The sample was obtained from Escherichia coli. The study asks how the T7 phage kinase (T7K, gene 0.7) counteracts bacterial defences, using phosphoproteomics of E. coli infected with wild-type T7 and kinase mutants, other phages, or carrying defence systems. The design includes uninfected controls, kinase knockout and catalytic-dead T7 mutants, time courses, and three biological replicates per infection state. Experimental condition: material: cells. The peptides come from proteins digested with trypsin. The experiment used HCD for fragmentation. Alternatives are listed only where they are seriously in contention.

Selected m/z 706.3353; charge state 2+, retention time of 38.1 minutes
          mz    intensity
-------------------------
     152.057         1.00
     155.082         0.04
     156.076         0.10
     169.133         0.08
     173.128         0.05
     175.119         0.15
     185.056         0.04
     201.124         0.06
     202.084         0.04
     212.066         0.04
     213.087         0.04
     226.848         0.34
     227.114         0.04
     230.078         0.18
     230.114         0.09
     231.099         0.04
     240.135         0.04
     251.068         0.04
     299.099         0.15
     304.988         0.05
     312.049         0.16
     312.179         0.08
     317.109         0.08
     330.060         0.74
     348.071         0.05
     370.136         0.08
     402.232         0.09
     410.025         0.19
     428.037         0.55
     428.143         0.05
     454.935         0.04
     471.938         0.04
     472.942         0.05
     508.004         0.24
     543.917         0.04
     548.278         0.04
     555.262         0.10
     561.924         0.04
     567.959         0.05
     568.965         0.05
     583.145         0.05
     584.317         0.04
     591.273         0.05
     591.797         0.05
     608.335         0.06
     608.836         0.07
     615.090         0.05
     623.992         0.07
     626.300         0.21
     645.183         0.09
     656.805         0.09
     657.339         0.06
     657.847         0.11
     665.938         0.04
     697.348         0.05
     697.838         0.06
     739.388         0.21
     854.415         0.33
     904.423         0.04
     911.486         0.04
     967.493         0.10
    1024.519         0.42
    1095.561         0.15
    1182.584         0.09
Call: DNSAGLDLANEHR
Confidence: near certain, 99%
Could also be: -
Mods: none | Theoretical neutral mass: 1410.6488 Da | Cleavages seen: 10 of 12 | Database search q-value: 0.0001 | Protein match: Bifunctional protein PutA (putA, P09546) | Residues: 617-629 | Species: Escherichia coli | Neutral mass: 1410.656 Da | Order not fixed by the main ion series: D1-N2, N10-E11
Peaks accounted for:
y1	175.119
y2	312.179
y4	555.262
y5	626.300
y6	739.388
y7	854.415
y8	967.493
y9	1024.519
y10	1095.561
y10^2	548.278
y11	1182.584
y11^2	591.797
b2	230.078
b3	317.109
b2-H2O	212.066
b3-H2O	299.099
b4-H2O	370.136
b5-NH3	428.143
a2	202.084